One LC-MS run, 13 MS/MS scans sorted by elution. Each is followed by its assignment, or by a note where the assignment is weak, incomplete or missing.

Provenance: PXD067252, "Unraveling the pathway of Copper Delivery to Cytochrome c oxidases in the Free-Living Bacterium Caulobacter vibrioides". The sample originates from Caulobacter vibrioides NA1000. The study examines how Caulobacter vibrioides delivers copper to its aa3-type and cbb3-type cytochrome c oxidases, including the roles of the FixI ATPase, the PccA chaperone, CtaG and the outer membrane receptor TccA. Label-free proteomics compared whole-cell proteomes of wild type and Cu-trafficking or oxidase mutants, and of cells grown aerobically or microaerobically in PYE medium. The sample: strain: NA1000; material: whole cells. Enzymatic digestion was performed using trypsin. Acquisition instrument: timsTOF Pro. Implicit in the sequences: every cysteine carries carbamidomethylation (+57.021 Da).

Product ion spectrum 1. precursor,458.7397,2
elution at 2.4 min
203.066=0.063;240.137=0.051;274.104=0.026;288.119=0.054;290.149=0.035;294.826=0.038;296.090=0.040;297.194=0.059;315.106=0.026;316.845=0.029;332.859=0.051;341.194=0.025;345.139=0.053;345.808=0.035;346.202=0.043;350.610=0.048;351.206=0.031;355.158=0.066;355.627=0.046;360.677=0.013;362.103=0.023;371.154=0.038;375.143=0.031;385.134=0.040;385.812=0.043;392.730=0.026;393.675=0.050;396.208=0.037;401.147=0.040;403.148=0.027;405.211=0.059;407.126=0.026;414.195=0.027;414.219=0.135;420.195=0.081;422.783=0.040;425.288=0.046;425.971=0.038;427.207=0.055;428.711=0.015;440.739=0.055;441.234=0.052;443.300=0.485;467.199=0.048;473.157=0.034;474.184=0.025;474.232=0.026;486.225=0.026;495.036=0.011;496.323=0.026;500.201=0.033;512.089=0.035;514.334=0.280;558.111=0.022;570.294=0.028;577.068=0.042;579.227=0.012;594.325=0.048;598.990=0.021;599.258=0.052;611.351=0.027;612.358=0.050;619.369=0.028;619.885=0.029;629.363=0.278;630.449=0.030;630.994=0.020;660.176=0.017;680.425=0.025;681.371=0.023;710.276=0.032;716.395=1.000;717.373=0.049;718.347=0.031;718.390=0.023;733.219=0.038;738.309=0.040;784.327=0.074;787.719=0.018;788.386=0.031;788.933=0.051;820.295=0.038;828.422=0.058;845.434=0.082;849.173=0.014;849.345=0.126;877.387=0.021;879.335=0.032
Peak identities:
y4 443.30
y5 514.33
y6 629.36
y7 716.40
y8 845.43
b3 288.12
b4 403.15
b5 474.18
y4-H2O 425.29
y6-H2O 611.35
y8-NH3 828.42
y8-H2O²⁺ 414.22
b4-H2O 385.13
internal SD 203.07
internal APA 240.14
internal SDA 274.10
internal PAK 297.19
internal SDAP 371.15
Top hit: AESDAPAKK (high, 99%)
Modified residues: none | Share of listed intensity explained: 52% | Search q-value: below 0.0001 | Organism: Caulobacter vibrioides | Measured neutral mass: 915.465 Da | Order not shown by the fragments: P6-K9

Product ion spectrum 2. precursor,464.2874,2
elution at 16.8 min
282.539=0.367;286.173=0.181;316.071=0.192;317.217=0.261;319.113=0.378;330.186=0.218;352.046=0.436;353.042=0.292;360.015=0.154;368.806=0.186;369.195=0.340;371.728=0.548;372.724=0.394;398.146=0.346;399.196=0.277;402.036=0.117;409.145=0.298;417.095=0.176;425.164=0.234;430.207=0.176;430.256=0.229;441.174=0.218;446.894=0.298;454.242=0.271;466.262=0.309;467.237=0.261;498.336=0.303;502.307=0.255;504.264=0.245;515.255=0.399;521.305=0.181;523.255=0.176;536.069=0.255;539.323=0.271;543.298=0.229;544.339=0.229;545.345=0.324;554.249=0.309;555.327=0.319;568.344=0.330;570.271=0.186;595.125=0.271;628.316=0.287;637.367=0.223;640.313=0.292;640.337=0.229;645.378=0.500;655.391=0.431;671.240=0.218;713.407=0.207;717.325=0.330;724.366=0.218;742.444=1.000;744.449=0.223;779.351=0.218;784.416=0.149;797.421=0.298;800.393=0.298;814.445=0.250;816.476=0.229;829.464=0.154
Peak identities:
y3 317.22
y5 544.34
y7 742.44
y7²⁺ 371.73
b5-NH3 466.26
Top hit: GKPTVQLGK (medium, 80%); else other (very low, 20%)
Measured neutral mass: 926.560 Da

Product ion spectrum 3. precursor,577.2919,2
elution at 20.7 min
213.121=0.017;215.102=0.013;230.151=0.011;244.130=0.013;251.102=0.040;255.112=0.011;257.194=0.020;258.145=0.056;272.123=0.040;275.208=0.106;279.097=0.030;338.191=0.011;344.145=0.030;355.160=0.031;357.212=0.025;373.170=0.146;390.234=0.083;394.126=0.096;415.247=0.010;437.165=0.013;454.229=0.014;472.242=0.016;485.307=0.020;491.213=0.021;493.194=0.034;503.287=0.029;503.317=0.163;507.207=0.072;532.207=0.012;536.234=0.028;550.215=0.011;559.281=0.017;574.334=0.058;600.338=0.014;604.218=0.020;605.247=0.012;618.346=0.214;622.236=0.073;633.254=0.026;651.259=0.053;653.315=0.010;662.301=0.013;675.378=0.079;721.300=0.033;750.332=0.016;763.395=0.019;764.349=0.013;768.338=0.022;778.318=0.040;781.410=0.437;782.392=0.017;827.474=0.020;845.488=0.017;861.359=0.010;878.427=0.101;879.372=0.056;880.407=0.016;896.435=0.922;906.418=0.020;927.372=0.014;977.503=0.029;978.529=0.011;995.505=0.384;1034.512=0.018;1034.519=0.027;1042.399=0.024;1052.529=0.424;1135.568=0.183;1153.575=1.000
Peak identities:
y2 275.21
y3 390.23
y4 503.32
y5 618.35
y6 781.41
y7 896.44
y8 995.51
y9 1052.53
b3 258.15
b4 373.17
b5 536.23
b6 651.26
b7 764.35
b8 879.37
y4-H2O 485.31
y5-H2O 600.34
y6-H2O 763.40
y7-H2O 878.43
y8-H2O 977.50
y9-H2O 1034.52
b4-H2O 355.16
b6-H2O 633.25
b8-H2O 861.36
a3 230.15
precursor 1153.58
internal VD 215.10
internal DK 244.13
internal DY-CO 251.10
internal GVD 272.12
internal DY 279.10
internal DLD 344.15
internal LDK 357.21
internal DYD 394.13
internal DLDK 472.24
internal VDYD 493.19
internal DYDL 507.21
Top hit: TGVDYDLDKK (high, 99%)
Modified residues: none | Share of listed intensity explained: 84% | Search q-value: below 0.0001 | Organism: Caulobacter vibrioides | Measured neutral mass: 1152.569 Da | Order not shown by the fragments: none

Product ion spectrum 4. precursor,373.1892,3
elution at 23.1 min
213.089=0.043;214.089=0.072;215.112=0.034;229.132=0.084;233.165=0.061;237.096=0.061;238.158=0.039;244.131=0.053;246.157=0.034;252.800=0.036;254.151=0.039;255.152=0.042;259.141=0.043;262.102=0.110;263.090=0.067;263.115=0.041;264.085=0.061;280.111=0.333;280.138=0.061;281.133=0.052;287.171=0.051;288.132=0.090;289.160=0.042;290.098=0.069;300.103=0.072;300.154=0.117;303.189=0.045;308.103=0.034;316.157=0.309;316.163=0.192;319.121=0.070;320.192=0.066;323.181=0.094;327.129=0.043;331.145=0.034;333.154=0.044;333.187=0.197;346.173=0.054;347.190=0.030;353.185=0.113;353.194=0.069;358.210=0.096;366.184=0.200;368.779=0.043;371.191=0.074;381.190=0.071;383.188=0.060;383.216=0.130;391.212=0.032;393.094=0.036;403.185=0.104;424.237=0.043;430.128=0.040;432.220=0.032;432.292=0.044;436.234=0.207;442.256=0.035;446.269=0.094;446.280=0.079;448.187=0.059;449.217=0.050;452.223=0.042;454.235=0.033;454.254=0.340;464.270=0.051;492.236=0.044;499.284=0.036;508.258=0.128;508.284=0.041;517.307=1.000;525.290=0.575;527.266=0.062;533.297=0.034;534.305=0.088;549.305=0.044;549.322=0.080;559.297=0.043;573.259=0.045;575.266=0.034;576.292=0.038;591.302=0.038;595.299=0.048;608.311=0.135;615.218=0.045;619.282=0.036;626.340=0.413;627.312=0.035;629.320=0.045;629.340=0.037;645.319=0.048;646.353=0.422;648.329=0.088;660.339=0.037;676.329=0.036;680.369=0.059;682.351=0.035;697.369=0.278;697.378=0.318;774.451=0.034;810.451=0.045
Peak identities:
y2 246.16
y3 383.22
y4 454.25
y5 525.29
y6 626.34
y7 697.38
y2-NH3 229.13
b2-H2O 290.10
b3-H2O 403.19
b5-H2O 575.27
a2 280.11
internal ATA 244.13
internal TAAH 381.19
Top hit: CFLATAAHAR (high, 99%)
Modified residues: only the fixed ones | Share of listed intensity explained: 26% | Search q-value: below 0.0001 | Organism: Caulobacter vibrioides | Measured neutral mass: 1116.546 Da | Order not shown by the fragments: C1-L3, A9-R10

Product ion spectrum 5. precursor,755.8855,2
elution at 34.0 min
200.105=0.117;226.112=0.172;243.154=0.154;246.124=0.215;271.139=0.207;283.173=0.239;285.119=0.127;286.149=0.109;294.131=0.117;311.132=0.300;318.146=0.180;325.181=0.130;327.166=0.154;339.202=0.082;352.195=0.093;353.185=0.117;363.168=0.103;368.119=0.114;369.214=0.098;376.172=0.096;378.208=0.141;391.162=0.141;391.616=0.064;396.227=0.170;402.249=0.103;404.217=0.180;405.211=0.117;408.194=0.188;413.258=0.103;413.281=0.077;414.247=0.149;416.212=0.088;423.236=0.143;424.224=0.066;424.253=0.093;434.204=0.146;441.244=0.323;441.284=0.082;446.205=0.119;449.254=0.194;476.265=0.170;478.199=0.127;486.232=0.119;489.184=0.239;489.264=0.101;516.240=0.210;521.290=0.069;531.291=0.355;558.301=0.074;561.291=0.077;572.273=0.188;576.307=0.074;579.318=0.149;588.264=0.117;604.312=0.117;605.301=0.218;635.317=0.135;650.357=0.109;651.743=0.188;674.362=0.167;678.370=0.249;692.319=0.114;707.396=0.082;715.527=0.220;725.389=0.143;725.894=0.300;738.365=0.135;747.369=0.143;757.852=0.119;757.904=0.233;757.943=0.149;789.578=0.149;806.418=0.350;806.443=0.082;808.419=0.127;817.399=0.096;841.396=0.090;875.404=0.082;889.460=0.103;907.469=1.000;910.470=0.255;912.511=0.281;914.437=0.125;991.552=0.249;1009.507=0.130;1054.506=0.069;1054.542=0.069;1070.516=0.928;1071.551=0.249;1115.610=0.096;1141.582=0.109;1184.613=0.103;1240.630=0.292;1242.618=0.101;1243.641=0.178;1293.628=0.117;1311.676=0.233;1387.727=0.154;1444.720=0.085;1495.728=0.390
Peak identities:
y3 402.25
y4 531.29
y5 678.37
y6 806.42
y7 907.47
y8 1070.52
y10 1240.63
y11 1311.68
b2 200.11
b3 271.14
b5 441.24
b6 604.31
y2-NH3 286.15
y7-H2O 889.46
b4-NH3 311.13
b5-H2O 423.24
b5-NH3 424.22
precursor-NH3²⁺ 747.37
Top hit: AQAGIYTQFEVQR (medium, 70%); else AQAGLYTQFEVQR (very low, 30%)
Measured neutral mass: 1509.756 Da

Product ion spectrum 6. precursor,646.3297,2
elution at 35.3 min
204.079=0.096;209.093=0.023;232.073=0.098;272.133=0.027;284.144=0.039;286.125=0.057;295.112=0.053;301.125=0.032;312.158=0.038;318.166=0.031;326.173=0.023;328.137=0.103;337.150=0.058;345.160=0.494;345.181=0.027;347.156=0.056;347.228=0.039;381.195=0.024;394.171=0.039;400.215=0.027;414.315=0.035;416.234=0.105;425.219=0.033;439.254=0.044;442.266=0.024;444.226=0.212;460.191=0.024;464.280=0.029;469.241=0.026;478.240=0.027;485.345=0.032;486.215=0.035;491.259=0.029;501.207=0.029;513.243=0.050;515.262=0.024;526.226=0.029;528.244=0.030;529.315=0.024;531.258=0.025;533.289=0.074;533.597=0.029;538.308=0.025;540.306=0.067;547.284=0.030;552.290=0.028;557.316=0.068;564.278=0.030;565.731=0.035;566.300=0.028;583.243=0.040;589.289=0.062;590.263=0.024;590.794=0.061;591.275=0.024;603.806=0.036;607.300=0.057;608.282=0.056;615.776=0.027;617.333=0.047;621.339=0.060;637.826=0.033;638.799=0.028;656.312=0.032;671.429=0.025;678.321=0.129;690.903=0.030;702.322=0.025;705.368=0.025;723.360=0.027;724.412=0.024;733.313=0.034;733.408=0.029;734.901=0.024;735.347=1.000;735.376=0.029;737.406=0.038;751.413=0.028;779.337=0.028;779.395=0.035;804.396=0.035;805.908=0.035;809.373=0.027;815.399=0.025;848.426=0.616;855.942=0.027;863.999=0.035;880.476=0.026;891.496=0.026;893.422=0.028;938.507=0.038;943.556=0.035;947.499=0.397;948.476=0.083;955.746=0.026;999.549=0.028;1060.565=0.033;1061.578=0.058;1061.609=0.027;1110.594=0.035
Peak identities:
y4 478.24
y6 678.32
y7 735.35
y8 848.43
y9 947.50
y10 1060.57
b2 232.07
b3 345.16
b4 444.23
b5 557.32
y5-NH3 590.26
a2 204.08
a4 416.23
a5 529.32
precursor-NH3²⁺ 637.83
Top hit: CALVIGAEAMTR (high, 99%)
Modified residues: only the fixed ones | Share of listed intensity explained: 52% | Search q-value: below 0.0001 | Organism: Caulobacter vibrioides | Measured neutral mass: 1290.645 Da | Order not shown by the fragments: C1-A2, A7-E8, A9-R12

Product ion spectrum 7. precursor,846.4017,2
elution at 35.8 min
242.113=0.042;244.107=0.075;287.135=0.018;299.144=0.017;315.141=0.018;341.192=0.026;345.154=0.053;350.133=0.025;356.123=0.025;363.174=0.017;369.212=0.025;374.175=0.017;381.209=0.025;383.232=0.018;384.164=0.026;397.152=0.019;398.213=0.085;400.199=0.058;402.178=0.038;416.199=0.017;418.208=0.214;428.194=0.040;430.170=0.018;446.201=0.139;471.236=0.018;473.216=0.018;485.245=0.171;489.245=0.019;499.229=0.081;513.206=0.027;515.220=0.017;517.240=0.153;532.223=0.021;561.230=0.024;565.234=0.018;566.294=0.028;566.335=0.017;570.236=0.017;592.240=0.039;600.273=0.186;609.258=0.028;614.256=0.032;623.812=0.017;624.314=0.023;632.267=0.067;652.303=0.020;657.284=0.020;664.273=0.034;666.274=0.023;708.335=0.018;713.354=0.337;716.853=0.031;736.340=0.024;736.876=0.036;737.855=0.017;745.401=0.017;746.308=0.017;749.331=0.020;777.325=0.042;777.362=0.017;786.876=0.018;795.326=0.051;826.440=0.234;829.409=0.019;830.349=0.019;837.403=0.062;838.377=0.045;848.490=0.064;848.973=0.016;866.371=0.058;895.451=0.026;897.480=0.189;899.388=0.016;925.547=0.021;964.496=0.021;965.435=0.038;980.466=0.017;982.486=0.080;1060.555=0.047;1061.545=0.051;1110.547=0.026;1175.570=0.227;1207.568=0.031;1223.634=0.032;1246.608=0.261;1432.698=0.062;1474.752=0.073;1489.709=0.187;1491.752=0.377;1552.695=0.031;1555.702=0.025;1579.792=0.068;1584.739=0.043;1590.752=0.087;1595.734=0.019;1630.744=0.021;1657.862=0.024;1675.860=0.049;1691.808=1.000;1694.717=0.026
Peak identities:
y3 341.19
y4 398.21
y5 485.25
y6 600.27
y7 713.35
y8 826.44
y9 897.48
y10 1060.56
y11 1175.57
y12 1246.61
y12²⁺ 623.81
y13 1432.70
y13²⁺ 716.85
y14 1489.71
y15 1590.75
b4 446.20
b5 517.24
b6 632.27
b7 795.33
b8 866.37
b11 1207.57
y13-NH3²⁺ 708.34
y14-H2O²⁺ 736.34
y15-H2O²⁺ 786.88
b3-H2O 242.11
b4-H2O 428.19
b5-H2O 499.23
b6-H2O 614.26
b7-H2O 777.33
a4 418.21
a5 489.25
a8 838.38
precursor-H2O²⁺ 837.40
precursor 1691.81
internal GW 244.11
internal TGW 345.15
internal ADY 350.13
internal GWAD 430.17
y12²⁺ iso1 624.31
Top hit: TTGWADYALLDSGHGK (high, 99%)
Modified residues: none | Share of listed intensity explained: 69% | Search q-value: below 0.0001 | Organism: Caulobacter vibrioides | Measured neutral mass: 1690.789 Da | Order not shown by the fragments: H14-K16

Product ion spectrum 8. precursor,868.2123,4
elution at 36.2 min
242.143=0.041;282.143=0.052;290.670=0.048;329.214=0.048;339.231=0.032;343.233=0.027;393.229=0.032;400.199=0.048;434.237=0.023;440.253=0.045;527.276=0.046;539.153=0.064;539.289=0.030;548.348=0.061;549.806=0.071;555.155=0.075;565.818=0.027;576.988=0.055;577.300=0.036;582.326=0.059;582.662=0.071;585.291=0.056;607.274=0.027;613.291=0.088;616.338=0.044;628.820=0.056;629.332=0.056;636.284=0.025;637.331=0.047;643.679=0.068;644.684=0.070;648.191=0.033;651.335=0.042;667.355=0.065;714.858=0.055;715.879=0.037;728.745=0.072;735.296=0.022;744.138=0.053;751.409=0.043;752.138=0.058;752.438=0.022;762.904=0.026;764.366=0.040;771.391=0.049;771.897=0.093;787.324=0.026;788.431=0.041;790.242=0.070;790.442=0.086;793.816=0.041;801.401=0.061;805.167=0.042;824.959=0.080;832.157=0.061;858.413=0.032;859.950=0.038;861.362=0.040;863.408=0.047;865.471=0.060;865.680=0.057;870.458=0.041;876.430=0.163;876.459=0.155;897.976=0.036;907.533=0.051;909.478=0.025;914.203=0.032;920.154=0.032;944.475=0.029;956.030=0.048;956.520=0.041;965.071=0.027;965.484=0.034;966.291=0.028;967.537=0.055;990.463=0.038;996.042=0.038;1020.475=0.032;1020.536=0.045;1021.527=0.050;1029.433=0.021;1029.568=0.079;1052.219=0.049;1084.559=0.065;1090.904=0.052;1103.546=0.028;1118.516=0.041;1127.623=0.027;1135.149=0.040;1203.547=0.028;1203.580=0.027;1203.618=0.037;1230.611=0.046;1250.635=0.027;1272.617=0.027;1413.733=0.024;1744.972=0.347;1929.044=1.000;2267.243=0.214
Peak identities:
y3 343.23
y8 801.40
y18 1744.97
y18³⁺ 582.33
y20 1929.04
y20³⁺ 643.68
y23 2267.24
y26³⁺ 865.47
b8 876.46
b11 1203.58
b13 1413.73
b14²⁺ 771.39
y20-H2O²⁺ 956.03
y20-NH3²⁺ 956.52
y21-NH3²⁺ 1020.54
b3-H2O 282.14
internal TPLQ 440.25
y18³⁺ iso1 582.66
Top hit: LADDGYKLPETPLQPSPPAPKPTLAAADGSQPVK (low, 60%); else other (low, 40%)
Measured neutral mass: 3468.820 Da

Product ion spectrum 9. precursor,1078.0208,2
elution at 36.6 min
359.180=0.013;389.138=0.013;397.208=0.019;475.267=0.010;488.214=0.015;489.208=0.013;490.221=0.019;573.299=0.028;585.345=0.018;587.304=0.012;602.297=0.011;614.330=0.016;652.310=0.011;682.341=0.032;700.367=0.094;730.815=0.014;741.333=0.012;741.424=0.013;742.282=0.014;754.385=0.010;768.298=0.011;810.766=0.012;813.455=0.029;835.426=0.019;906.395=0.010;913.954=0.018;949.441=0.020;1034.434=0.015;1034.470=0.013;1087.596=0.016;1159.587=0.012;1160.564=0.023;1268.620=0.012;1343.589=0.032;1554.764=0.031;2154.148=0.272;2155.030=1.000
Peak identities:
y5 475.27
y9 906.40
y11 1034.47
y17 1554.76
b3 389.14
b4 488.21
b6 700.37
b7 813.46
precursor 2155.03
Top hit: SWDVIVIGGGHAGCEAAAASAR (fairly high, 90%)
Modified residues: only the fixed ones | Share of listed intensity explained: 63% | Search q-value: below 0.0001 | Organism: Caulobacter vibrioides | Measured neutral mass: 2154.027 Da | Order not shown by the fragments: S1-D3, G8-H11, A12-G13, C14-A17, A18-R22

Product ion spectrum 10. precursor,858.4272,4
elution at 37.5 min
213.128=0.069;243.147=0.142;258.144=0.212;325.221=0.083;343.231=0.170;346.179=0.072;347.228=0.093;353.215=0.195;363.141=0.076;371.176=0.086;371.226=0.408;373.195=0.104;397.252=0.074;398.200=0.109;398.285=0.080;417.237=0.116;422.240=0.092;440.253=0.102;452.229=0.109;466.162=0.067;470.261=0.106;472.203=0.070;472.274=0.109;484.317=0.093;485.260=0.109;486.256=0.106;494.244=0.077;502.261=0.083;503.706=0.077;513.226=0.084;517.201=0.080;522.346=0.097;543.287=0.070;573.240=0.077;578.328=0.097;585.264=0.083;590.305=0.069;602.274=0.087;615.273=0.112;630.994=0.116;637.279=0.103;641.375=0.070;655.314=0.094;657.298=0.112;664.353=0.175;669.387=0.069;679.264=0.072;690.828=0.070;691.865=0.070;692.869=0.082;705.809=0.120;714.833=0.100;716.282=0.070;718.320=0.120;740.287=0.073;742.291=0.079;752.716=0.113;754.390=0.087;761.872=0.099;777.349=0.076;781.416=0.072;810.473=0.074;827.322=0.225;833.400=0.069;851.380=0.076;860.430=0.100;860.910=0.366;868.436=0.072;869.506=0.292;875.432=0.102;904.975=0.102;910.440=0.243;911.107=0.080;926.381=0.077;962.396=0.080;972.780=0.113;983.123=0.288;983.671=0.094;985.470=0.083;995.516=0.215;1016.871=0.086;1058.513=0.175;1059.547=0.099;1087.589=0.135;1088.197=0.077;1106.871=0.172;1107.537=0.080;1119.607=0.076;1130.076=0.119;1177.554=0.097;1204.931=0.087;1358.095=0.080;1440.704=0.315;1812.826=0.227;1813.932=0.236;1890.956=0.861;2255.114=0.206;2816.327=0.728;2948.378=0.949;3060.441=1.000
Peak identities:
y3 347.23
y6 664.35
y8 868.44
y19 1890.96
y19³⁺ 630.99
y20²⁺ 995.52
y21²⁺ 1059.55
y22 2255.11
y24³⁺ 833.40
y26³⁺ 910.44
y27 2816.33
y28³⁺ 983.12
y29 3060.44
y30³⁺ 1058.51
b3 258.14
b4 371.23
b5 484.32
b12²⁺ 657.30
b4-H2O 353.22
b14-H2O²⁺ 761.87
a4 343.23
Top hit: LGSLIMSCADQHQVPAGGALAVDRDGFSTEVTK (fairly high, 90%)
Modified residues: only the fixed ones | Share of listed intensity explained: 38% | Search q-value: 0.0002 | Organism: Caulobacter vibrioides | Measured neutral mass: 3429.680 Da | Order not shown by the fragments: L1-S3, C8-A9, D10-Q11, P15-D25, G26-F27, S28-E30, V31-K33

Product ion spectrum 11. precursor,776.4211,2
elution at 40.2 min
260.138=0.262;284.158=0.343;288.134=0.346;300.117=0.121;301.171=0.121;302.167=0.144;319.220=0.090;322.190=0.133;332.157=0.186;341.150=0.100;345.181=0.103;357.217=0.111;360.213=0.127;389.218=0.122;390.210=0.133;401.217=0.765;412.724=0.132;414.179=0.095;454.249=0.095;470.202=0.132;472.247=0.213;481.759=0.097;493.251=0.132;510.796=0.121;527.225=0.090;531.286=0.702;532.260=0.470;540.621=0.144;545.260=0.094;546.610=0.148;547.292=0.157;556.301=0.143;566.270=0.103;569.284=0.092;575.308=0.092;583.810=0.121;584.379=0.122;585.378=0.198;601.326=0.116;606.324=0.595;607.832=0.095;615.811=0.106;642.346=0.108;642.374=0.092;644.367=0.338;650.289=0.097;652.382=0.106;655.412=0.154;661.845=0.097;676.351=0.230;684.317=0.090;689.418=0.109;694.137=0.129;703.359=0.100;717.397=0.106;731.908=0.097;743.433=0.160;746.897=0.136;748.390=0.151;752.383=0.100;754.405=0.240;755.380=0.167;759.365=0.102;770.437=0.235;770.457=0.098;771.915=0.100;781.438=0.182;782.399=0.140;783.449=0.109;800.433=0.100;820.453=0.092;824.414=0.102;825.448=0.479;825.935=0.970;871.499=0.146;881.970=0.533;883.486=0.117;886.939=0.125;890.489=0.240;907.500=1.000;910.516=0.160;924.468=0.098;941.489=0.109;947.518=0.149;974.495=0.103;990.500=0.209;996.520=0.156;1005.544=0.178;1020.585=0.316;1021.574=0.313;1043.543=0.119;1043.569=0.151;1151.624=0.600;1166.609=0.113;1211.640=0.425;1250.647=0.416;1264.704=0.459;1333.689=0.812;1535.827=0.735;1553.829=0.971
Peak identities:
y6 584.38
y7 655.41
y8 770.44
y9 907.50
y9²⁺ 454.25
y10 1020.59
y10²⁺ 510.80
y11 1151.62
y12 1264.70
b2 288.13
b3 401.22
b4 532.26
b6 782.40
b13²⁺ 703.36
a2 260.14
a6 754.41
Top hit: TWLMIHDAGPLGLK (high, 99%)
Modified residues: none | Share of listed intensity explained: 25% | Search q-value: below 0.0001 | Organism: Caulobacter vibrioides | Measured neutral mass: 1550.828 Da | Order not shown by the fragments: T1-W2, G9-L13
Another precursor seems to contribute: KAGEEGLAPHFITIANIQPADGGAVIAAGNAK, 4+, precursor 776.17. Ions: y6 531.29, y7 644.37, y10 871.50, b10 990.50, y12 1043.54, y14 1211.64, b12 1250.65, b15 1535.83

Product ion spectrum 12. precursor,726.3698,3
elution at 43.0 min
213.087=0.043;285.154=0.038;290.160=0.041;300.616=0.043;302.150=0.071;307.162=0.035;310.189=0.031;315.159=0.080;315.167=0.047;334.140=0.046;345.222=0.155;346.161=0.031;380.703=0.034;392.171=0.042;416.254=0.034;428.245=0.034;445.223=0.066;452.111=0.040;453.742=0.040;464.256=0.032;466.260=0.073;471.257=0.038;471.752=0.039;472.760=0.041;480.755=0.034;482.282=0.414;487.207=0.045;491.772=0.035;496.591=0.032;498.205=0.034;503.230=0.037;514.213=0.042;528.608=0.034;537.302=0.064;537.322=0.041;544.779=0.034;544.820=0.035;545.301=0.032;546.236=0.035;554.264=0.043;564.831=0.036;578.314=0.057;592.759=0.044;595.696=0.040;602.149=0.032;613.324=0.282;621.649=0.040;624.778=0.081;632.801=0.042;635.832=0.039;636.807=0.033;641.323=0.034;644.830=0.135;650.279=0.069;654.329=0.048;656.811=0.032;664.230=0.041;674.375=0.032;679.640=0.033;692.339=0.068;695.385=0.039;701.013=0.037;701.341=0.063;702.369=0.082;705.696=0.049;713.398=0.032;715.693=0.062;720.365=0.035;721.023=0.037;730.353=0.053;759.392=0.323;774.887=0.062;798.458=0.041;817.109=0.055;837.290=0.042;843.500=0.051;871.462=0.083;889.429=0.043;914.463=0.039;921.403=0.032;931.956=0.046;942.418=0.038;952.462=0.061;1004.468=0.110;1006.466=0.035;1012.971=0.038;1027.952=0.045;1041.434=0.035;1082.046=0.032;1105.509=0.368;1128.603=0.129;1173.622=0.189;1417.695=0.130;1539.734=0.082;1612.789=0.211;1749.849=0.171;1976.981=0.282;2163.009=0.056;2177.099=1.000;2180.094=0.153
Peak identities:
y3 345.22
y4 482.28
y5 613.32
y5²⁺ 307.16
y6²⁺ 380.70
y7 889.43
y7²⁺ 445.22
y8 1004.47
y9 1105.51
y14 1612.79
y15 1749.85
y16²⁺ 931.96
y16³⁺ 621.65
y17 1976.98
b3 315.17
b4 428.25
b6 702.37
b7 759.39
b11 1173.62
b12²⁺ 644.83
b13 1417.70
b17²⁺ 952.46
y12-NH3²⁺ 701.34
b9-H2O²⁺ 471.26
b9-NH3²⁺ 471.75
b11-H2O²⁺ 578.31
b12-H2O²⁺ 635.83
a6 674.38
precursor-H2O³⁺ 720.37
precursor 2177.10
Top hit: SLNLHHGLSITDEFMHAVR (high, 99%)
Modified residues: none | Share of listed intensity explained: 58% | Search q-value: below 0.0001 | Organism: Caulobacter vibrioides | Measured neutral mass: 2176.088 Da | Order not shown by the fragments: S1-L2, L8-I10, V18-R19

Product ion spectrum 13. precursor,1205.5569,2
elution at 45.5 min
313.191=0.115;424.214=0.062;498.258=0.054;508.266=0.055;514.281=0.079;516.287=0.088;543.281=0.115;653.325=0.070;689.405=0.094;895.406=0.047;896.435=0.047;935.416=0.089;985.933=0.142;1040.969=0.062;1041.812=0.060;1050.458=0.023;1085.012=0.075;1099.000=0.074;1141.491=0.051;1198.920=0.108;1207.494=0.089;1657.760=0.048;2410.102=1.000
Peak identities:
y5 653.33
y9 1141.49
y19²⁺ 1099.00
b4 313.19
b6 543.28
y18-NH3²⁺ 1040.97
b5-H2O 424.21
precursor 2410.10
Top hit: GGVVETPGGWTDLMDQNPDFFK (low, 60%); else other (low, 40%)
Measured neutral mass: 2409.099 Da